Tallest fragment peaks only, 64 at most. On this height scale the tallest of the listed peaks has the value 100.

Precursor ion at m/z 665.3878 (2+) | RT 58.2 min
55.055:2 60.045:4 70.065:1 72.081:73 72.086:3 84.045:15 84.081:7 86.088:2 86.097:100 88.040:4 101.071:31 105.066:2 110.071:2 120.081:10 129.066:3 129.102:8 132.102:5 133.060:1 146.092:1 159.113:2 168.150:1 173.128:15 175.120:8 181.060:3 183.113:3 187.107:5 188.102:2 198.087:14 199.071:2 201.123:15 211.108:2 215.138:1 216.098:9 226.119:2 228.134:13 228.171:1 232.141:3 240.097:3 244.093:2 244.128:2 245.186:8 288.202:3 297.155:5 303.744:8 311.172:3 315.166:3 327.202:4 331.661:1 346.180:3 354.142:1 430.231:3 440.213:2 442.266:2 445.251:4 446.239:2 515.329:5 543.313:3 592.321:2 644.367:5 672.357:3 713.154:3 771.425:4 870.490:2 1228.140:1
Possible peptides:
#1 VSDKIEVVQSLL	probable, 90%
Chemical formula: C59H104N14O20; Precursor error: +4.4 ppm; Intensity explained: 76%; Protein match: Phosphoglycerate kinase (pgk, A0A3F3H4C0); Position in protein: 209-220; Organism: Fructobacillus tropaeoli; Termini: one end was not made by the enzyme; Residues the ladder does not order: V1-S2, D3-K4, Q9-S10
Explained peaks: 132.102: y1 | 245.186: y2 | 187.107: b2 | 430.231: b4 | 543.313: b5 | 672.357: b6 | 771.425: b7 | 870.490: b8 | 442.266: y4-H2O | 159.113: a2 | 173.128: internal-SL-CO | 183.113: internal-SL-H2O | 188.102: internal-QS-CO | 198.087: internal-QS-H2O | 201.123: internal-SL | 216.098: internal-QS | 228.134: internal-VQ | 244.128: internal-DK | 297.155: internal-VQS-H2O | 315.166: internal-VQS | 327.202: internal-VVQ | 60.045: immonium S | 72.081: immonium V | 84.045: immonium E-H2O | 84.081: immonium K-NH3 | 86.097: immonium L/I | 88.040: immonium D | 101.071: immonium Q

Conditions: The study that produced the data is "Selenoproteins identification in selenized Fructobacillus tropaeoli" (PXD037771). The sample was prepared from Fructobacillus tropaeoli. Recorded for this sample: strain: CRL 2034; material: cell-free extract; medium: MRSf; time: 24 h growth; extract: size-exclusion chromatography selenium peak fraction, trypsin digest. Proteolysis was carried out with trypsin. Fragmentation was carried out by HCD, with Q Exactive HF as the instrument.